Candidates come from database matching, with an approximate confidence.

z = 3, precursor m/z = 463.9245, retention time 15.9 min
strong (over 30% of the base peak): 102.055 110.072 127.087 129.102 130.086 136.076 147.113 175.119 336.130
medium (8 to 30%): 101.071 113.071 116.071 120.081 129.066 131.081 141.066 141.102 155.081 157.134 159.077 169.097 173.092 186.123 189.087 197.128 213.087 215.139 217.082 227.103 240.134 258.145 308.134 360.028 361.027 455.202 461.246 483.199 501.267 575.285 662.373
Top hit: ASELAAK(+57.02)SVETVK, very weak, 30% or ASE(+57.02)LAAKSVETVK, very weak, 5%
These differ only in where the modification sits.
Observed mass: 1388.752 Da
Matched peaks for the leading candidate:
  147.113 y1
  662.373 y6
  159.077 b2
  129.102 y1-18
  130.086 y1-17
  141.066 b2-18
  131.081 a2
  102.055 E immonium

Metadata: Digestion of the proteins employed trypsin. The spectra were recorded with HCD fragmentation.